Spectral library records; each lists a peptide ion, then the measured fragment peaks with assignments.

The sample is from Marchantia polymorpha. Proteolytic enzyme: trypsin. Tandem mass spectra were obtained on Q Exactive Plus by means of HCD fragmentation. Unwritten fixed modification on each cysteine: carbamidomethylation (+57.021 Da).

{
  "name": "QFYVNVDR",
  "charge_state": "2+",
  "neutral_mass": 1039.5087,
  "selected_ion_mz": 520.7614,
  "m_z": [912.453, 848.386, 778.418, 765.387, 761.387, 748.359, 721.394, 634.298, 623.791, 613.296, 602.324, 593.338, 585.295, 514.224, 511.755, 503.256, 494.270, 493.244, 486.228, 439.195, 430.172, 422.170, 421.185, 416.035, 394.175, 389.213, 377.182, 331.207, 319.139, 301.059, 300.061, 299.061, 290.145, 283.143, 276.134, 273.118, 263.139, 262.117, 259.106, 258.123, 248.139, 235.144, 232.140, 231.112, 230.128, 214.118, 203.117, 186.089, 177.101, 175.119, 167.055, 159.092, 158.092, 157.133, 147.112, 136.075, 130.086, 129.102, 129.065, 120.081, 119.049, 112.087, 110.071, 101.071],
  "y": [1127, 417, 1311, 8589, 346, 329, 405, 252, 202, 433, 5708, 1440, 378, 720, 8828, 7578, 1564, 305, 975, 399, 220, 1456, 1020, 225, 511, 1381, 365, 385, 254, 366, 895, 858, 936, 254, 923, 495, 570, 216, 417, 2810, 2952, 1375, 696, 3074, 3667, 562, 412, 545, 278, 4417, 492, 433, 316, 228, 357, 10000, 209, 243, 213, 4451, 231, 250, 239, 897],
  "assignment": ["y7", "b7-H2O", "", "y6", "", "y6-NH3", "", "b5-H2O", "", "", "y5", "", "y5-NH3", "", "parent-H2O^2+", "y4", "", "", "y4-NH3", "b3", "", "b3-NH3", "b3-H2O", "", "", "y3", "YVN internal", "", "", "", "", "", "y2", "", "b2", "y2-NH3", "YV internal", "", "b2-NH3", "b2-H2O", "a2", "YV-CO internal", "", "", "", "VN internal", "", "", "", "y1", "", "", "y1-NH3", "", "", "imm Y", "", "", "", "imm F", "", "imm R-NH3", "", "a1"]
}
P(correct): 99%

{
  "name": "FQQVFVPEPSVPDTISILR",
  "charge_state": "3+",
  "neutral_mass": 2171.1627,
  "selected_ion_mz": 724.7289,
  "m_z": [1423.766, 1197.680, 1100.628, 1013.601, 975.493, 914.528, 840.400, 817.475, 749.396, 732.374, 731.388, 721.405, 704.370, 703.471, 702.449, 650.328, 633.301, 621.339, 602.327, 601.398, 599.345, 585.303, 557.310, 522.271, 510.253, 507.304, 503.260, 492.244, 488.318, 486.235, 474.270, 457.768, 457.243, 448.763, 411.187, 404.192, 393.176, 375.203, 326.169, 314.134, 284.160, 276.134, 266.149, 257.124, 256.165, 249.122, 247.143, 238.155, 228.134, 227.102, 213.087, 201.123, 200.139, 199.107, 185.092, 175.119, 167.081, 165.102, 157.097, 147.112, 136.075, 120.081, 101.615, 101.071],
  "y": [310, 1748, 453, 412, 433, 10000, 341, 923, 2224, 460, 309, 350, 398, 343, 1650, 1176, 236, 237, 326, 322, 1249, 388, 238, 221, 289, 305, 1007, 542, 856, 418, 357, 2457, 409, 527, 278, 1138, 1074, 637, 239, 464, 677, 1089, 1438, 318, 248, 290, 469, 304, 430, 1947, 558, 224, 217, 847, 1191, 549, 1472, 437, 258, 269, 393, 1940, 547, 437],
  "assignment": ["y13", "y11", "y10", "y9", "b8", "y8", "", "y7", "b6", "b6-NH3", "b6-H2O", "a6", "", "", "y6", "b5", "b5-NH3", "", "", "y5", "y11^2+", "", "", "", "PEPSV internal", "y9^2+", "b4", "", "y4", "b4-NH3", "QVFV internal", "y8^2+", "", "y8-H2O^2+", "PEPS internal", "b3", "", "QVF internal", "VPE internal", "EPS internal", "PSV internal", "b2", "PSV-H2O internal", "QQ internal", "", "", "VF internal", "", "QV internal", "PE internal", "PD internal", "IS internal", "QV-CO internal", "PE-CO internal", "PS internal", "y1", "PS-H2O internal", "", "PS-CO internal", "", "", "imm F", "", "imm Q"]
}
P(correct): 99%